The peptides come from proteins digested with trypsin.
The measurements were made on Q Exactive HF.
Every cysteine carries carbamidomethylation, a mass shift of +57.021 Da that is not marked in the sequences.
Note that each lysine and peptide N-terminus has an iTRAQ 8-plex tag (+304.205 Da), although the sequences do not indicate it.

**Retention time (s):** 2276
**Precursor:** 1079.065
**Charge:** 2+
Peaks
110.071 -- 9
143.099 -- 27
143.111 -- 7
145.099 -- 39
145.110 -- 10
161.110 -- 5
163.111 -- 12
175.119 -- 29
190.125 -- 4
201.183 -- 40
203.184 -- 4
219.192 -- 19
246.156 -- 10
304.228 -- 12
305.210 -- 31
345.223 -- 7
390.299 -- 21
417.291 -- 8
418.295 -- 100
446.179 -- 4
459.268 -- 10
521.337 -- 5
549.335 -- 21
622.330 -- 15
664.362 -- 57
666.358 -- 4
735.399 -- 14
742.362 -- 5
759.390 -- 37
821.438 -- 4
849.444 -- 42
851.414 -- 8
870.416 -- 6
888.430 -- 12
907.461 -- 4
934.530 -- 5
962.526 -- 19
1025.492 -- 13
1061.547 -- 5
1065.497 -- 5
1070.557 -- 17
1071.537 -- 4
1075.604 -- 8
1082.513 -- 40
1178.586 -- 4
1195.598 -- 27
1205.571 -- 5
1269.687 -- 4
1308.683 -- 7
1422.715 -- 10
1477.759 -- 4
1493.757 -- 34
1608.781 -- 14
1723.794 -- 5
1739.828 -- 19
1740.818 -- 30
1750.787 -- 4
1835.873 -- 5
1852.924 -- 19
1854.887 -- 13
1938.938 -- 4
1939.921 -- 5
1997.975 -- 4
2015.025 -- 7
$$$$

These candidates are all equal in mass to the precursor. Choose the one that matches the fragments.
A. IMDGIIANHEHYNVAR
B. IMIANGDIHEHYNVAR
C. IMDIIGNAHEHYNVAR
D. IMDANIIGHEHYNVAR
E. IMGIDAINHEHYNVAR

D fits best.

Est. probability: 99%
Labelled peaks:
110.071	Imm-H
175.119	y1
246.156	y2
305.210	tag ion
345.223	y3
390.299	a1
418.295	b1
459.268	y4
521.337	a2
549.335	b2
622.330	y5
664.362	b3
735.399	b4
742.362	y6-17
759.390	y6
849.444	b5
870.416	y15^2
888.430	y7
934.530	a6
962.526	b6
1025.492	y8
1065.497	y9-17
1070.557	precursor-17^2
1075.604	b7
1082.513	y9
1195.598	y10
1269.687	b9
1308.683	y11
1422.715	y12
1493.757	y13
1608.781	y14
1739.828	y15
1740.818	y15 iso1